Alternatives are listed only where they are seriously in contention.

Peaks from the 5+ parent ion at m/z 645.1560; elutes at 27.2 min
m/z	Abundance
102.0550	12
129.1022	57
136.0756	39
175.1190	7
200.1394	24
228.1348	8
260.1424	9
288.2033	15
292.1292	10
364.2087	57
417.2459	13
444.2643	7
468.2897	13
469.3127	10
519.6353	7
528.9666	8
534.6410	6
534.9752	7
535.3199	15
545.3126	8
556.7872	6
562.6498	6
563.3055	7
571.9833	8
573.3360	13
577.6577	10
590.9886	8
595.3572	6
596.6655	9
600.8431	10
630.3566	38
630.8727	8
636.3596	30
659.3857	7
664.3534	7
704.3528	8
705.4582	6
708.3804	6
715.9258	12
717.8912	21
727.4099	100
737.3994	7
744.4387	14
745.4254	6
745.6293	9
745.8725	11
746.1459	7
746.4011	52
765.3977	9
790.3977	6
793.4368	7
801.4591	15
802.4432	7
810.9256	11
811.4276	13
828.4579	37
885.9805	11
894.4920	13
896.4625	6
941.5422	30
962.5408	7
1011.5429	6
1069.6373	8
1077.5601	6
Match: NLKIVHEQKVAGLGNEGYAMKLTPGGVELR
Conf.: firm
Mods: none
Monoisotopic mass: 3220.7391 Da
Mass error: +1.4 ppm
Share of listed intensity explained: 77%
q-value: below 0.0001
Source protein: beta-N-acetylhexosaminidase (Amuc_1032, B2UQX3)
Location: 40-69
Observed mass: 3220.744 Da
Order taken from the database: N1-L2, K3-I4, V5-Q8, K9-V10, G26-V27
Fragment matches: 102.0550 imm(E), 136.0756 imm(Y), 175.1190 y1, 200.1394 a2, 228.1348 b2, 260.1424 internal MK, 288.2033 y2, 292.1292 internal GYA, 364.2087 y7^2, 417.2459 y3, 444.2643 internal AMKL, 469.3127 b4, 534.6410 b15^3, 534.9752 b15^3 iso1, 535.3199 y10^2, 573.3360 y5, 577.6577 b16^3, 595.3572 b10^2, 596.6655 b17^3, 600.8431 y11^2, 630.3566 y6, 630.8727 b11^2, 636.3596 y12^2, 659.3857 b12^2, 715.9258 b13^2, 717.8912 y13^2, 727.4099 y7, 737.3994 y14-H2O^2, 744.4387 b14^2, 746.4011 y14^2, 801.4591 b15^2, 810.9256 y15^2, 811.4276 y8-NH3, 828.4579 y8, 885.9805 b17-NH3^2, 894.4920 b17^2, 896.4625 y17^2, 941.5422 y9, 962.5408 b8, 1011.5429 b19^2, 1069.6373 y10

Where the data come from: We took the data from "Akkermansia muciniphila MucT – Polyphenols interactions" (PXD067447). Sample species: Akkermansia muciniphila ATCC BAA-835. Recorded for this sample: strain: MucT (ATCC BAA-835); material: cells; medium: basal medium; treatment: vehicle control; time: 12 h. Digestion was done with trypsin. Spectra were recorded on Orbitrap Exploris 480 using HCD fragmentation.